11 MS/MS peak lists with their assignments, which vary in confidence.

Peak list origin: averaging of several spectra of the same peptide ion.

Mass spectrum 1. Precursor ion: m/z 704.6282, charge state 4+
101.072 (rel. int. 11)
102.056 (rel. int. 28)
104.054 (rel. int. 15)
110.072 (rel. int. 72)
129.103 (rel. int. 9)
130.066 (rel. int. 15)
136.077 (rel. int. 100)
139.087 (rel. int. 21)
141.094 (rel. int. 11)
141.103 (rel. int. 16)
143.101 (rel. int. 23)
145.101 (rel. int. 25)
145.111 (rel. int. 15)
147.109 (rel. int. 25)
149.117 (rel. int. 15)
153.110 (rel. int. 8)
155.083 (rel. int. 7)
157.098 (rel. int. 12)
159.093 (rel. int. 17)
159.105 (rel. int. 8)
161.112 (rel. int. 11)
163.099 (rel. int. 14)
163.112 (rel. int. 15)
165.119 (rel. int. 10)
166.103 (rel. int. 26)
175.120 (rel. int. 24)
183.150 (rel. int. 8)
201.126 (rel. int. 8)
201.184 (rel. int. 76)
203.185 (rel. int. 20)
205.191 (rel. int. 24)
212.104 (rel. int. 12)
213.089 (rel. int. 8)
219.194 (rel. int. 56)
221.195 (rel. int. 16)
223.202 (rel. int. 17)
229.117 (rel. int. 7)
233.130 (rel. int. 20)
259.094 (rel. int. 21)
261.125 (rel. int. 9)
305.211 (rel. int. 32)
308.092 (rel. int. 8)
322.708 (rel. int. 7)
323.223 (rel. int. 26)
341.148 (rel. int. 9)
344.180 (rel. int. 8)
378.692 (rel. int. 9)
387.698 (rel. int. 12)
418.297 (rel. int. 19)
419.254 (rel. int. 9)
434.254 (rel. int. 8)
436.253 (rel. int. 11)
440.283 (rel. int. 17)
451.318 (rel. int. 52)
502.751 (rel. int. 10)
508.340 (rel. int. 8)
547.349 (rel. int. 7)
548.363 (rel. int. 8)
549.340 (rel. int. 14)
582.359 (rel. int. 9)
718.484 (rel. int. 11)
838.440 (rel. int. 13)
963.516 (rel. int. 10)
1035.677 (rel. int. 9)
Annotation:
mz,ion
175.120,y1 +R
436.253,b1 +[+304.2054]-M
549.340,b2 +I
102.056,imm(E)
104.054,imm(M)
136.077,imm(Y)
305.211,whole tag
ID: [+304.2054]-MIIRDENYFTDK[+304.2054]YELTR, probability 0.60

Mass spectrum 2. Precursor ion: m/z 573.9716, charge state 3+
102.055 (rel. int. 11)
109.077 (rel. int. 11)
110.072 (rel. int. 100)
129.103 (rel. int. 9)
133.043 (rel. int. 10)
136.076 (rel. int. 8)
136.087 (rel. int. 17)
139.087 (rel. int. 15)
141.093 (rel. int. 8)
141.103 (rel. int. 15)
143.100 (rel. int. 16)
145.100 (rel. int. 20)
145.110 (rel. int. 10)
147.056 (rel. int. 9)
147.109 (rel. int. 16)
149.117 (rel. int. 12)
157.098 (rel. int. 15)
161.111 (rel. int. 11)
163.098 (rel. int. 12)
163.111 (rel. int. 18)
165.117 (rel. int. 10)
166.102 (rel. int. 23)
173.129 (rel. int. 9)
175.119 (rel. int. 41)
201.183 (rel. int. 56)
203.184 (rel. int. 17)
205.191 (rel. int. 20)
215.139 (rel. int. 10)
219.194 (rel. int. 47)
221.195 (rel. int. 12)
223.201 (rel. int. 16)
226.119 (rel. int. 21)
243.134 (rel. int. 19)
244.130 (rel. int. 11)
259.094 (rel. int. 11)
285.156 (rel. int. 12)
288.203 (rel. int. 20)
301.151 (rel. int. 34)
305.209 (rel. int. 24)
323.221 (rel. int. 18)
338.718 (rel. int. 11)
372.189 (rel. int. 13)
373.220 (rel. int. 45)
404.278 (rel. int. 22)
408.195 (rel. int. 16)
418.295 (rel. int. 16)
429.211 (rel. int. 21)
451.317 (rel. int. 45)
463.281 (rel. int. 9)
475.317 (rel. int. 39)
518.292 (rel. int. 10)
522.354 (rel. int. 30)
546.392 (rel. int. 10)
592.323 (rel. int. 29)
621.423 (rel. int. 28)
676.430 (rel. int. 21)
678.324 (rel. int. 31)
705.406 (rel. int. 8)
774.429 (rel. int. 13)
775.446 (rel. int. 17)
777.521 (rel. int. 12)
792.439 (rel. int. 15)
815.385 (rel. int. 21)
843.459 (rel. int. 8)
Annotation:
mz,ion
175.119,y1 +R
288.203,y2 +L
518.292,y4 +TE
678.324,y5 +C[+57.0215]
815.385,y6 +H
408.195,y6^2+
463.281,b2 +[+304.2054]-TG
592.323,b3 +E
705.406,b4 +L
792.439,b5 +S
774.429,b5-H2O
102.055,imm(E)
110.072,imm(H)
133.043,imm(C(cam))
305.209,whole tag
ID: [+304.2054]-TGELSIHC[+57.0215]TELR, probability 0.99
Bond coverage: 9 of 11

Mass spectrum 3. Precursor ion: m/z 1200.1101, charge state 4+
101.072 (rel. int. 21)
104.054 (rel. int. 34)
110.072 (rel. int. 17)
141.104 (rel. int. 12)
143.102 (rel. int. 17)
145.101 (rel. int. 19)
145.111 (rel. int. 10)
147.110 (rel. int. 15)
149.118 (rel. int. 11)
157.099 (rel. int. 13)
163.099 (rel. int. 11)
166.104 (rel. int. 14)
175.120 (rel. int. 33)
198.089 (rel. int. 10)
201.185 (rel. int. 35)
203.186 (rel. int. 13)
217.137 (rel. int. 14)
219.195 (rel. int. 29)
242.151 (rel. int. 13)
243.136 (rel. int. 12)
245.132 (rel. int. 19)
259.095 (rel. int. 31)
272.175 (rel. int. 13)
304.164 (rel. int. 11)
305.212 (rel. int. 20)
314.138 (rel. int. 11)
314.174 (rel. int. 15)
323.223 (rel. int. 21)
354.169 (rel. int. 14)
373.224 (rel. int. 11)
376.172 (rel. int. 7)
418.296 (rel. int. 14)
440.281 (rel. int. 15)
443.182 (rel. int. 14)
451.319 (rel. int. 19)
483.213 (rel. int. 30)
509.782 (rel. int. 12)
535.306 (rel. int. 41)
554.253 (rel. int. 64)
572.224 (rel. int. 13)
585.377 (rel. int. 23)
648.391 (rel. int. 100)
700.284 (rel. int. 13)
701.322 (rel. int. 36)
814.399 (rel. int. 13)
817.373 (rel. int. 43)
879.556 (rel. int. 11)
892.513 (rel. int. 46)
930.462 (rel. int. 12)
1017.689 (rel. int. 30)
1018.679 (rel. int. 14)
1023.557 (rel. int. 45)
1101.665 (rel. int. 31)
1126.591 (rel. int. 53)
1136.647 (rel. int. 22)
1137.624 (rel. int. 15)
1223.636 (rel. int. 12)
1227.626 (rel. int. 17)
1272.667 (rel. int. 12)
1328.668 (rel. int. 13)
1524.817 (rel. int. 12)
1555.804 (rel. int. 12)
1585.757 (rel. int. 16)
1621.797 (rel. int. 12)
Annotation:
mz,ion
175.120,y1 +R
585.377,y5
1017.689,y6 +K[+304.2054]
1621.797,y25^2+
535.306,b2 +[+304.2054]-TE
648.391,b3 +I
892.513,b5 +PF
1023.557,b6 +M
1136.647,b7 +L
1555.804,b11
314.138,internal PSE
376.172,internal PFM
443.182,internal PSEE
572.224,internal PSEEE
700.284,internal PSEEEQ
101.072,imm(Q)
104.054,imm(M)
305.212,whole tag
1018.679,y6 13C
ID: [+304.2054]-TEIPFMLQSGFPSEEEQVAQYQGMLQMFNDK[+304.2054]PVTLR, probability 0.90
Bond coverage: 9 of 35
Taxon: Escherichia coli

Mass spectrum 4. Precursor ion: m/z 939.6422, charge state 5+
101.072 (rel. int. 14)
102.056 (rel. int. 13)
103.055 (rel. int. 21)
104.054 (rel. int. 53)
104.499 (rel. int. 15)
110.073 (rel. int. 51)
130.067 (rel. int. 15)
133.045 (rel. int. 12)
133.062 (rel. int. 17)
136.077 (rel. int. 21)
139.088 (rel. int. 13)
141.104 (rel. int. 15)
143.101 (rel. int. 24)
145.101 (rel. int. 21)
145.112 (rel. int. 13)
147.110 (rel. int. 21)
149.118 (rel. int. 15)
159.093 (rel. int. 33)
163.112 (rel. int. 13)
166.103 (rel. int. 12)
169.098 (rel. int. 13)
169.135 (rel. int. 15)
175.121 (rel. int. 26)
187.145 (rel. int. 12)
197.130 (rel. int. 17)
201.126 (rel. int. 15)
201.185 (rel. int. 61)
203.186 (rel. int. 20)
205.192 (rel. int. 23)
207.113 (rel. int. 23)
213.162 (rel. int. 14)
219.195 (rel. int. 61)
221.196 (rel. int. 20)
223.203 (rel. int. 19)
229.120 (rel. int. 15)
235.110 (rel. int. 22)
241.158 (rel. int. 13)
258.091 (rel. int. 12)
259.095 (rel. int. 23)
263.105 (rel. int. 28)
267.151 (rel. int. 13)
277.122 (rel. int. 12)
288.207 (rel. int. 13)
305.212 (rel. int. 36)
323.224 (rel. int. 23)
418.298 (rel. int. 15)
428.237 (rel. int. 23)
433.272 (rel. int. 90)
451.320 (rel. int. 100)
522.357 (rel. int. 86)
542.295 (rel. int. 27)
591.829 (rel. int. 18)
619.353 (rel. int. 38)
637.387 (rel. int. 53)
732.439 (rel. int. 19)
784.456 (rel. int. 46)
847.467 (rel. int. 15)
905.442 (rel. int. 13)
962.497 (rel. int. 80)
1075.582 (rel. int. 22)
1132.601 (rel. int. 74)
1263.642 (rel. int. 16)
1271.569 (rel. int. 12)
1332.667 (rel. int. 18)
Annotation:
mz,ion
451.320,y1 +K[+304.2054]
522.357,y2 +A
637.387,y3 +D
784.456,y4 +F
433.272,b1 +[+304.2054]-Q
619.353,b2 +W
732.439,b3 +L
847.467,b4 +D
962.497,b5 +D
1075.582,b6 +L
1132.601,b7 +G
1263.642,b8 +M
1332.667,b9-H2O
201.126,internal LD-CO
207.113,internal SF-CO
229.120,internal LD
235.110,internal SF
263.105,internal FD
277.122,internal FE
101.072,imm(Q)
102.056,imm(E)
104.054,imm(M)
110.073,imm(H)
133.045,imm(C(cam))
159.093,imm(W)
305.212,whole tag
ID: [+304.2054]-QWLDDLGMSFFEC[+57.0215]DNC[+57.0215]QALHLPHMQNFDGVFDAK[+304.2054], probability 0.90
Bond coverage: 12 of 33
Taxon: Escherichia coli

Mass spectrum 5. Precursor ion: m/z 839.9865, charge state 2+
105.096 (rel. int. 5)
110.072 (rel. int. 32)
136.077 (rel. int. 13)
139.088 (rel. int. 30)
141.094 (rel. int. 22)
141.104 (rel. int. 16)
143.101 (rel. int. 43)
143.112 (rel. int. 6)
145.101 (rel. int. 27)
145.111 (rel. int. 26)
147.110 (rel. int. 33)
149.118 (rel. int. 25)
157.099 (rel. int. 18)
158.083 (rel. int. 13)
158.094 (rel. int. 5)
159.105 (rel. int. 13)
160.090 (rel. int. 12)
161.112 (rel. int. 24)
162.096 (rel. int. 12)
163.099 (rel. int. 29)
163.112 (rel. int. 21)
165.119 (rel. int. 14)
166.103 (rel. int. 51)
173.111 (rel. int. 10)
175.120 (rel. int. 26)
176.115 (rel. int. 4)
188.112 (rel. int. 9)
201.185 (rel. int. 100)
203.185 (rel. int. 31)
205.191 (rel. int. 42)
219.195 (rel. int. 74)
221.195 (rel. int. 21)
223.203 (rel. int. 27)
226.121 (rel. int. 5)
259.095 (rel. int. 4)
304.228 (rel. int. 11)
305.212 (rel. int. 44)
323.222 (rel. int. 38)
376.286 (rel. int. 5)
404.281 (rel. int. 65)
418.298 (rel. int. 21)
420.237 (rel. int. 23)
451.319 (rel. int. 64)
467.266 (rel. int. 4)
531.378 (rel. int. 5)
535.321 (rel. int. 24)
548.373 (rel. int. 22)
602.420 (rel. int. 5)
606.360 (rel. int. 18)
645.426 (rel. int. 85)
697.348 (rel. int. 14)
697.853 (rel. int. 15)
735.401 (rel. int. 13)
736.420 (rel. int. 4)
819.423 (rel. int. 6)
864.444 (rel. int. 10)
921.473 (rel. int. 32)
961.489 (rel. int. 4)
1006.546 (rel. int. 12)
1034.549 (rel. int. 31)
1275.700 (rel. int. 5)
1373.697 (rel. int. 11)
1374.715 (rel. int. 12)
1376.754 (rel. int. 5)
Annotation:
mz,ion
451.319,y1 +K[+304.2054]
548.373,y2 +P
645.426,y3 +P
1275.700,y9
404.281,b1 +[+304.2054]-V
535.321,b2 +M
606.360,b3 +A
735.401,b4 +E
864.444,b5 +E
921.473,b6 +G
1034.549,b7 +L
376.286,a1
1006.546,a7
305.212,whole tag
ID: [+304.2054]-VMAEEGLPPK[+304.2054], probability 0.99
Bond coverage: 9 of 9
Taxon: Escherichia coli

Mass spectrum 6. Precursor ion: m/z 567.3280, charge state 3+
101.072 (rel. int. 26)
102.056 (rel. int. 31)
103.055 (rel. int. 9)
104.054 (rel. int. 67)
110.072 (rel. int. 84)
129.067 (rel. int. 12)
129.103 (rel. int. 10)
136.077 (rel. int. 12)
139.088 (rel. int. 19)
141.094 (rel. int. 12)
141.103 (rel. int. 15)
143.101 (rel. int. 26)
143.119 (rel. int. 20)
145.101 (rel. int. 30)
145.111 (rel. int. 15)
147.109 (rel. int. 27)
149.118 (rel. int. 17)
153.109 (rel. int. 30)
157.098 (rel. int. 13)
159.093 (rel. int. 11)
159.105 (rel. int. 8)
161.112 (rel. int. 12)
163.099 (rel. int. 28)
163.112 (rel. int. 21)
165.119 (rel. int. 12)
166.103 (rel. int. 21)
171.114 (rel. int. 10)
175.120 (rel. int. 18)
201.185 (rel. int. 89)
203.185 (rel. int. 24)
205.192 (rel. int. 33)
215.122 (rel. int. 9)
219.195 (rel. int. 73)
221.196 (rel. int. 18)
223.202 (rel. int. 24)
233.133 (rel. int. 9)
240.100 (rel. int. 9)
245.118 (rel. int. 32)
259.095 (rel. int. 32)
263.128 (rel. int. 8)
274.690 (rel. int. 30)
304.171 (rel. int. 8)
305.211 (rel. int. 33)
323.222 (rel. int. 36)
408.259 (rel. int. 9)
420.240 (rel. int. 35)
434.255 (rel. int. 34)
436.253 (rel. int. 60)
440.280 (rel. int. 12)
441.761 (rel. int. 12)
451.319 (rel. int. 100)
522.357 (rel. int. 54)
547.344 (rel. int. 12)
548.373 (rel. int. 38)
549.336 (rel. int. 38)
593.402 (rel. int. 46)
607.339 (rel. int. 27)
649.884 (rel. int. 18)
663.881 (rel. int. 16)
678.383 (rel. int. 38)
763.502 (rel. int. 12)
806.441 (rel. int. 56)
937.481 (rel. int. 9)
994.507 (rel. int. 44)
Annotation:
mz,ion
451.319,y1 +K[+304.2054]
522.357,y2 +A
593.402,y3 +A
763.502,y5 +GI
436.253,b1 +[+304.2054]-M
549.336,b2 +L
678.383,b3 +E
806.441,b4 +Q
937.481,b5 +M
994.507,b6 +G
408.259,a1
101.072,imm(Q)
102.056,imm(E)
104.054,imm(M)
305.211,whole tag
ID: [+304.2054]-MLEQMGIAAK[+304.2054], probability 0.99
Bond coverage: 9 of 9
Taxon: Escherichia coli

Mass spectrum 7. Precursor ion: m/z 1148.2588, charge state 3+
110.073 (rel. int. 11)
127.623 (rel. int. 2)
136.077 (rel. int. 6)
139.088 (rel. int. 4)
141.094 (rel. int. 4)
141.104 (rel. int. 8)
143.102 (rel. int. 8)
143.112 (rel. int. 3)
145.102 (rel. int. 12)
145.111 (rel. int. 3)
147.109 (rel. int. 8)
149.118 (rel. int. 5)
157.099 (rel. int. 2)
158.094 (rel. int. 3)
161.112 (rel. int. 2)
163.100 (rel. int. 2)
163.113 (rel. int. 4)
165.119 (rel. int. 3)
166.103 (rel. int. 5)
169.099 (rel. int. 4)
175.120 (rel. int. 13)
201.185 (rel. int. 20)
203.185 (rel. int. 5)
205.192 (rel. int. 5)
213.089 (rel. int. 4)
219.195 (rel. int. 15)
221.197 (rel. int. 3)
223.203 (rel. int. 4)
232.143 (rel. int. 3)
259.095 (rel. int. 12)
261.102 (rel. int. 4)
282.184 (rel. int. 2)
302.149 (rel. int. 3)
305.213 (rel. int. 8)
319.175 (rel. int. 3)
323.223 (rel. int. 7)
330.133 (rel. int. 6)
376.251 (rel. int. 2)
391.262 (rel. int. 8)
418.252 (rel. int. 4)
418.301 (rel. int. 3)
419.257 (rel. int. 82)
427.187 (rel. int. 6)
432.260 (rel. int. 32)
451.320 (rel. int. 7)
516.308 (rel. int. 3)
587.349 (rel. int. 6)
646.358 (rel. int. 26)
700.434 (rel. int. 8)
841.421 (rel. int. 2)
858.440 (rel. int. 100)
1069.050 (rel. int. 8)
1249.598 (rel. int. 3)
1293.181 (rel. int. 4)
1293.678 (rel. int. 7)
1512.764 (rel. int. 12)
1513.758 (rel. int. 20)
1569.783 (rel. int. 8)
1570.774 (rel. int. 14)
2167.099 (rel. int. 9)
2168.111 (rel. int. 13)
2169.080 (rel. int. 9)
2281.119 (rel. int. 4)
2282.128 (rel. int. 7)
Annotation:
mz,ion
175.120,y1 +R
232.143,y2 +G
319.175,y3 +S
432.260,y4 +I
646.358,y6 +VD
858.440,y8 +PD
1249.598,y11 +YID
1512.764,y28^2+
419.257,b1 +[+304.2054]-N
516.308,b2 +P
587.349,b3 +A
700.434,b4 +L
1293.181,b21^2+
158.094,y1-NH3
302.149,y3-NH3
841.421,y8-NH3
391.262,a1
141.104,internal PA-CO
169.099,internal PA
213.089,internal DP
282.184,internal PAL
330.133,internal DVD
427.187,internal DPDV
136.077,imm(Y)
305.213,whole tag
1293.678,b21^2+ 13C
ID: [+304.2054]-NPALITMFDRPTFSAGAVYIDPDVDISGR, probability 0.90
Bond coverage: 11 of 28

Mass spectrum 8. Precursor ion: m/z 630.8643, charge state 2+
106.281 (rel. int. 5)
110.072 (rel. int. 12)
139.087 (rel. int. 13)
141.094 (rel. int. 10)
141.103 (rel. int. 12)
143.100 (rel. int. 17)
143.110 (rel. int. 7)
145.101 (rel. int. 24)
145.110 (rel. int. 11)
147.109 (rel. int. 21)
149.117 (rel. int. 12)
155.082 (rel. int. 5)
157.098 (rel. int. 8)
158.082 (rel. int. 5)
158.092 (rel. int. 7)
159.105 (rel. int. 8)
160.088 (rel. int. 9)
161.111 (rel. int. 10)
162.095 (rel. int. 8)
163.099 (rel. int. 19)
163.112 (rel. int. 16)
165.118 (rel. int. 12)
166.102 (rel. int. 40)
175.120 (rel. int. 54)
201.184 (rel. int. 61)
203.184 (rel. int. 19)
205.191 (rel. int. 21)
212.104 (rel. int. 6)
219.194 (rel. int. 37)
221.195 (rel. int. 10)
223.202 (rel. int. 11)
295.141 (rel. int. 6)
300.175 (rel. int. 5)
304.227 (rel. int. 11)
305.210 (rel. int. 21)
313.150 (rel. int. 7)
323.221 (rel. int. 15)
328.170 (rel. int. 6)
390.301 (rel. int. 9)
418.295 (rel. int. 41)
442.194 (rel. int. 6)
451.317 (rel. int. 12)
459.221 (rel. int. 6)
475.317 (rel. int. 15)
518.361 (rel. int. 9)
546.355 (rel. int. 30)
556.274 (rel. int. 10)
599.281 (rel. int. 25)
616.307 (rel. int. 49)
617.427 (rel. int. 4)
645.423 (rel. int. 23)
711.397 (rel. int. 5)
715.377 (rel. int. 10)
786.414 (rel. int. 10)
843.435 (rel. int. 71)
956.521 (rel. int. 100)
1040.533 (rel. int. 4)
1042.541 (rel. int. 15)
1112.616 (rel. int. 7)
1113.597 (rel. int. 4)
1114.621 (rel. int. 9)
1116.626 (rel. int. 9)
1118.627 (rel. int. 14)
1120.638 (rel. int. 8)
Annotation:
mz,ion
175.120,y1 +R
616.307,y6
715.377,y7 +V
786.414,y8 +A
843.435,y9 +G
418.295,b1 +[+304.2054]-L
475.317,b2 +G
546.355,b3 +A
645.423,b4 +V
158.092,y1-NH3
599.281,y6-NH3
390.301,a1
518.361,a3
617.427,a4
212.104,internal PGG
313.150,internal PGGT
442.194,internal PGGTE
305.210,whole tag
ID: [+304.2054]-LGAVPGGTER, probability 0.99
Bond coverage: 5 of 9
Taxon: Escherichia coli

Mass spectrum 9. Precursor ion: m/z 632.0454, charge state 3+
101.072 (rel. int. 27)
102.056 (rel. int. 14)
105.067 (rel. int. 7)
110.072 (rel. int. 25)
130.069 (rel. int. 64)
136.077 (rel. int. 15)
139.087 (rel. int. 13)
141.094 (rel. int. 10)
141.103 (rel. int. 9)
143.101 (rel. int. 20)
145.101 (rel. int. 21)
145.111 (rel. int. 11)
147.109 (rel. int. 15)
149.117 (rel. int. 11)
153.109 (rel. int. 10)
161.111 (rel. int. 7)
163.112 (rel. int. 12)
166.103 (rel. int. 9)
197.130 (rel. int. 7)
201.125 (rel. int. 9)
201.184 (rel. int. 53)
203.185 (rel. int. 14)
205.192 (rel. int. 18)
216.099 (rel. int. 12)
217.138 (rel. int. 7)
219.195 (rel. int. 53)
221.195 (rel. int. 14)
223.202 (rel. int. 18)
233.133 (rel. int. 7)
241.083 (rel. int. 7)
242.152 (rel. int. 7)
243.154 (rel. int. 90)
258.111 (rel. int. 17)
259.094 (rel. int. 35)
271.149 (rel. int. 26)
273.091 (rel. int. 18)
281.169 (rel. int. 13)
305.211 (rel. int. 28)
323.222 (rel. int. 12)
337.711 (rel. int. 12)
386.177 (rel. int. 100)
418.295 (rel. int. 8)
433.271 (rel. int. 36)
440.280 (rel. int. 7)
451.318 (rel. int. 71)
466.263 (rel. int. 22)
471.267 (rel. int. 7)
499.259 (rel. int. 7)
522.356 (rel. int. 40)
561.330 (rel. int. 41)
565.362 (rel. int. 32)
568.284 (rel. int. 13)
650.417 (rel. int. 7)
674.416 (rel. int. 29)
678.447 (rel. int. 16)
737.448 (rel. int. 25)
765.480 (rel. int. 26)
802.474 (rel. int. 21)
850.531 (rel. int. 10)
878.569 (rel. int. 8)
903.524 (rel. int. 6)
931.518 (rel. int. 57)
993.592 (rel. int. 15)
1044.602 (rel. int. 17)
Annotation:
mz,ion
451.318,y1 +K[+304.2054]
522.356,y2 +A
650.417,y3 +Q
737.448,y4 +S
850.531,y5 +L
433.271,b1 +[+304.2054]-Q
561.330,b2 +Q
674.416,b3 +L
802.474,b4 +Q
931.518,b5 +E
1044.602,b6 +I
903.524,a5
499.259,internal QLQE
101.072,imm(Q)
102.056,imm(E)
305.211,whole tag
ID: [+304.2054]-QQLQEILSQAK[+304.2054], probability 0.99
Bond coverage: 10 of 10
Taxon: Escherichia coli

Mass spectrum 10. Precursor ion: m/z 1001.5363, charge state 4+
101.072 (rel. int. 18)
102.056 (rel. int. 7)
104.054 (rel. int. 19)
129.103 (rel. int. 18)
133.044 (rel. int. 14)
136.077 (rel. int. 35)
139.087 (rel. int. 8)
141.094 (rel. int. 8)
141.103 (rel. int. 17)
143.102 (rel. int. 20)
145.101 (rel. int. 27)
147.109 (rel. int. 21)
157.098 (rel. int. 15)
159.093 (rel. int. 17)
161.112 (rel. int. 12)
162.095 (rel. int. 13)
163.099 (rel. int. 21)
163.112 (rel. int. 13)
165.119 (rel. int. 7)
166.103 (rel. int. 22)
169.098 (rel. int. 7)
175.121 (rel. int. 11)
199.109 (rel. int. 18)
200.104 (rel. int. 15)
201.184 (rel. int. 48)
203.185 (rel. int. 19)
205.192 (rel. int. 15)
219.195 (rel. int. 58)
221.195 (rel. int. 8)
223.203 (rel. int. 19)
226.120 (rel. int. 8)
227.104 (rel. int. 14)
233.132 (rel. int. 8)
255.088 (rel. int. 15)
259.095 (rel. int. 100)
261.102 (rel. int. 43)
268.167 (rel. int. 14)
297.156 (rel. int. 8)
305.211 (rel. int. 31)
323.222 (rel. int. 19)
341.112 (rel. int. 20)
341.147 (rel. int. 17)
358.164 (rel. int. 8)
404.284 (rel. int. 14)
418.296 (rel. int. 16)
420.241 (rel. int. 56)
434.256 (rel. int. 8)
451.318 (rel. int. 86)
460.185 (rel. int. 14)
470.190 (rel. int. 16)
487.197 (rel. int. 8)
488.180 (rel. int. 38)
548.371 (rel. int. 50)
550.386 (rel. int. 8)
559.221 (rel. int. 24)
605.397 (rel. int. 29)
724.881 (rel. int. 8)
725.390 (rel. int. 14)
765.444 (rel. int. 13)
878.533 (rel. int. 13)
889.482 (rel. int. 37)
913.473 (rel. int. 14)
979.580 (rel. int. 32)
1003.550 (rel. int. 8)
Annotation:
mz,ion
451.318,y1 +K[+304.2054]
548.371,y2 +P
404.284,b1 +[+304.2054]-V
765.444,b4 +DVF
878.533,b5 +L
979.580,b6 +T
102.056,imm(E)
104.054,imm(M)
136.077,imm(Y)
305.211,whole tag
ID: [+304.2054]-VDVFLTPENEVVIN[+0.9840]EINTLPGFTNISMYPK[+304.2054], probability 0.20; [+304.2054]-VDVFLTPENEVVINEIN[+0.9840]TLPGFTNISMYPK[+304.2054], probability 0.15; [+304.2054]-VDVFLTPENEVVINEINTLPGFTN[+0.9840]ISMYPK[+304.2054], probability 0.15; [+304.2054]-VDVFLTPEN[+0.9840]EVVINEINTLPGFTNISMYPK[+304.2054], probability 0.10

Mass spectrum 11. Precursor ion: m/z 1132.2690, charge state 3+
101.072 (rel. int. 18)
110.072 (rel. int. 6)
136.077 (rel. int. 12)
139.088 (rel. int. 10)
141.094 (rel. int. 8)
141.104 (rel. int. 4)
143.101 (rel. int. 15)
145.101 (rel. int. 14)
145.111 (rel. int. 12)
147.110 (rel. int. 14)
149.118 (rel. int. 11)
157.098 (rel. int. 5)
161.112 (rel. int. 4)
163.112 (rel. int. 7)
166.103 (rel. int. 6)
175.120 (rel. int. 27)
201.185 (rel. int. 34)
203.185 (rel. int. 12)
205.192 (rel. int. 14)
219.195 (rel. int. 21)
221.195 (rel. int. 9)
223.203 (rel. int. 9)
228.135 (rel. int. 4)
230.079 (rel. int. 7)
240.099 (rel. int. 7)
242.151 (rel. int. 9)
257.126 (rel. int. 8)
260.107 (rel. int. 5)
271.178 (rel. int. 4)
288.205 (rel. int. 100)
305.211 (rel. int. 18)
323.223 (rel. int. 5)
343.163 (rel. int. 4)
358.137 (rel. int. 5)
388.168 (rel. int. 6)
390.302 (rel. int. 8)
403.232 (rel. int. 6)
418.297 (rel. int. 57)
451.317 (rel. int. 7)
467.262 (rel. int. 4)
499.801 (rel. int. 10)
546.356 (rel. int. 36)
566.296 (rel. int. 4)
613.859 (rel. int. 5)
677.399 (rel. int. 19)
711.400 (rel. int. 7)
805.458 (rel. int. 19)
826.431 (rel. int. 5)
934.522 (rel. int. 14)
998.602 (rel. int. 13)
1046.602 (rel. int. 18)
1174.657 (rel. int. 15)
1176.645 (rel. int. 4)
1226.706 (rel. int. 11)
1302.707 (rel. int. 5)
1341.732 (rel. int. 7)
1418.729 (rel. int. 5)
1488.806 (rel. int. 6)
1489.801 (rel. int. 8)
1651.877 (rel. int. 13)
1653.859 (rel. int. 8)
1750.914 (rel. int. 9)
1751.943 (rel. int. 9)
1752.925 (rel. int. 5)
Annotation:
mz,ion
175.120,y1 +R
288.205,y2 +I
403.232,y3 +D
566.296,y4 +Y
998.602,y5 +K[+304.2054]
499.801,y5^2+
1226.706,y7 +LD
613.859,y7^2+
1341.732,y8 +D
1488.806,y9 +F
1651.877,y10 +Y
826.431,y10^2+
1750.914,y11 +V
418.297,b1 +[+304.2054]-L
546.356,b2 +Q
677.399,b3 +M
805.458,b4 +Q
1046.602,b6 +QL
1174.657,b7 +Q
1302.707,b8 +Q
271.178,y2-NH3
390.302,a1
230.079,internal NN[+0.9840]
242.151,internal QL
257.126,internal QQ
260.107,internal QM
343.163,internal NN[+0.9840]I
358.137,internal QNN[+0.9840]
388.168,internal QMQ
711.400,internal DK[+304.2054]Y
101.072,imm(Q)
136.077,imm(Y)
305.211,whole tag
1489.801,y9 13C
1751.943,y11 13C
1752.925,y11 13C2
ID: [+304.2054]-LQMQQLQQNN[+0.9840]IVYFDLDK[+304.2054]YDIR, probability 0.50; [+304.2054]-LQMQQLQQN[+0.9840]NIVYFDLDK[+304.2054]YDIR, probability 0.50
Taxon: Escherichia coli

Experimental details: The sample was obtained from Escherichia coli. Dissociation method: HCD.